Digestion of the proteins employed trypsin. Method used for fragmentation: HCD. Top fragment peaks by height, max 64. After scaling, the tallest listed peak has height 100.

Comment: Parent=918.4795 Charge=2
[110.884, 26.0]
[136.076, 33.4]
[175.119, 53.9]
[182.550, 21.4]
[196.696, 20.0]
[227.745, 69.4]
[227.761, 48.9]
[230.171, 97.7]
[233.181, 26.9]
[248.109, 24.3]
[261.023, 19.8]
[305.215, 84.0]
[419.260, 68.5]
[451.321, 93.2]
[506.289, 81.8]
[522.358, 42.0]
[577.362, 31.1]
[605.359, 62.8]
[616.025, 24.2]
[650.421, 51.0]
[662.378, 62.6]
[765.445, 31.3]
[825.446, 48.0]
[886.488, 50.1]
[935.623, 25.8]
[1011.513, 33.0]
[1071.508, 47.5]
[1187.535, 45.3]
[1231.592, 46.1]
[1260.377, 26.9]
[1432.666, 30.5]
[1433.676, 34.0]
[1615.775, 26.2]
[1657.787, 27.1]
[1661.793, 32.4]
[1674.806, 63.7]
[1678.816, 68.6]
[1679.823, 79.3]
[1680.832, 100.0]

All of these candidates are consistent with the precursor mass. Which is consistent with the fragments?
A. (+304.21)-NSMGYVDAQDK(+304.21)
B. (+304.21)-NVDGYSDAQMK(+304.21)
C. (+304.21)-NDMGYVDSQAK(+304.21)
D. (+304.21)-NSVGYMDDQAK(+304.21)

D: (+304.21)-NSVGYMDDQAK(+304.21). b and y ions that find a matching peak: 5 for A, 2 for B, 4 for C and 12 for D.

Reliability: confident, 99%
Ions assigned:
y1 451.321
whole tag 305.215
b2 506.289
b1 419.260
b3 605.359
b4 662.378
y3 650.421
b5 825.446
b7 1071.508
y8 1231.592
y2 522.358
imm(Y) 136.076
y6 1011.513
y4 765.445
a3 577.362